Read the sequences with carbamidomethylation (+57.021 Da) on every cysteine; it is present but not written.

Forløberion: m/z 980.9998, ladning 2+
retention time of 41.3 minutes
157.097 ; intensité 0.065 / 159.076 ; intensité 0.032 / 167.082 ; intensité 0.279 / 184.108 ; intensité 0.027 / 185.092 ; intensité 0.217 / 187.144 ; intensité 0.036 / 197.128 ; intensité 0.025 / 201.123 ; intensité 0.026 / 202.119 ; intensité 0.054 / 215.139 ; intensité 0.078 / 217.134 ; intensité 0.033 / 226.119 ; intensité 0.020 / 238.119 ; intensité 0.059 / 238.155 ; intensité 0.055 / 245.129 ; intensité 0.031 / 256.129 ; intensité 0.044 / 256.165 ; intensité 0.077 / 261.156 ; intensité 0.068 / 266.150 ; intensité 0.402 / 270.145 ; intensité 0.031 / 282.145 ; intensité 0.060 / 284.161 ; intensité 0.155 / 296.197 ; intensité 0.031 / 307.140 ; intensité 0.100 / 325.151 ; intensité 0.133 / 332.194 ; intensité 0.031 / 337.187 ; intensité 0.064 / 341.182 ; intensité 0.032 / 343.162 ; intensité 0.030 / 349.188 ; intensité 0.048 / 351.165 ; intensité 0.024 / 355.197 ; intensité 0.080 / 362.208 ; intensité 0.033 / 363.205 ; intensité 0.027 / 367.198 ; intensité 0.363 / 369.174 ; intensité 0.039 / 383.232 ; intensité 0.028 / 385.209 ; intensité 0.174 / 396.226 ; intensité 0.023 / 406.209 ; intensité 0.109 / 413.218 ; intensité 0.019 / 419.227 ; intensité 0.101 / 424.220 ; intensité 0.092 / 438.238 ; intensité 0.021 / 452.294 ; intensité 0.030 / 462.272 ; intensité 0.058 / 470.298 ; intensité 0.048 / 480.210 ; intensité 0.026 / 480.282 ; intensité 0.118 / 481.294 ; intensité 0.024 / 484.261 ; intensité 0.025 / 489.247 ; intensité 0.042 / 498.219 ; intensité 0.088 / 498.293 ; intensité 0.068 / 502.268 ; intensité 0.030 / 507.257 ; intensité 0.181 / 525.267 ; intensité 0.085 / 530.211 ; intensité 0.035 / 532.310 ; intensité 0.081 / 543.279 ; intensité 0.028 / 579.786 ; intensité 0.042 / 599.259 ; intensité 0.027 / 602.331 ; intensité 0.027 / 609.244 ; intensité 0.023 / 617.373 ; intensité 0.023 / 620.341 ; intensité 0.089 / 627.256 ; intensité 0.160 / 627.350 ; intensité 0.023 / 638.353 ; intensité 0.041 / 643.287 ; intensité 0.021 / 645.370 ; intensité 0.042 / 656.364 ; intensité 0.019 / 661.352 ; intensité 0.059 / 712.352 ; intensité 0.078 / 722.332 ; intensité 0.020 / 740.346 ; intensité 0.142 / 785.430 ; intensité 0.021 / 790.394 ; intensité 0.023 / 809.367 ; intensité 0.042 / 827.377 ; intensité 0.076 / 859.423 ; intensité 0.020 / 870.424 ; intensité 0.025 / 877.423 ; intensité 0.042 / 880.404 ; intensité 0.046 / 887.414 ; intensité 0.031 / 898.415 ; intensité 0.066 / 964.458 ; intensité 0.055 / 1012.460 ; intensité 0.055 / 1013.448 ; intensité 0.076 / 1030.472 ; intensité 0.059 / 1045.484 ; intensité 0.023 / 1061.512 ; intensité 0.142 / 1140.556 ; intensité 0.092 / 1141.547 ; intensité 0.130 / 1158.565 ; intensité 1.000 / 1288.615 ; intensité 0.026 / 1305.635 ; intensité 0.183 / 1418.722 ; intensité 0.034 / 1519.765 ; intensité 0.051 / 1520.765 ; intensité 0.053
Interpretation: SAPSVTLFPPSSEELSANK
How sure: very high, 99%
Mods: none
Elemental formula: C86H137N21O31
Explained intensity: 51%
Bond coverage: 16 of 18
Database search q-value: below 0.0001
Observed mass: 1959.985 Da
Order taken from the database: S1-A2, N18-K19
Peak assignments:
y11+: 1158.565
PSV-H2O internal: 266.150
y12+: 1305.635
PSVT internal: 385.209
PSV internal: 284.161
y10+: 1061.512
b4-H2O+: 325.151
y11-NH3+: 1141.547
y4+: 419.227
b5-H2O+: 424.220
y11-H2O+: 1140.556
PPSSE internal: 498.219
b6-H2O+: 525.267
y5+: 532.310
APSV internal: 355.197
PSVTL internal: 498.293
y2+: 261.156
PPS internal: 282.145
b3-H2O+: 238.119
y6+: 661.352
y9+: 964.458
y14+ 13C: 1520.765
y14+: 1519.765
b3+: 256.129
y8+: 877.423
y11++: 579.786
b7-H2O+: 638.353
PPSS internal: 369.174
PSSEE internal: 530.211
y13+: 1418.722
TLF internal: 362.208
b2+: 159.076
y3+: 332.194
b4+: 343.162
b6+: 543.279
y12-NH3+: 1288.615
y7+: 790.394
y8-H2O+: 859.423
b7+: 656.364

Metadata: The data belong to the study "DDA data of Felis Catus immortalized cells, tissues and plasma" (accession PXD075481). Organism of origin: Felis catus. Resource study building a PeptideAtlas of the domestic cat proteome from immortalized feline cell lines, several tissues and serum using DDA proteomics. Tissues come from a single healthy cat, acquired as technical replicate runs; the aim is identification coverage, not comparison between groups. Sample details: material: brain tissue; health: healthy. The digesting enzyme was trypsin. How were the spectra acquired? On Q Exactive HF, using HCD.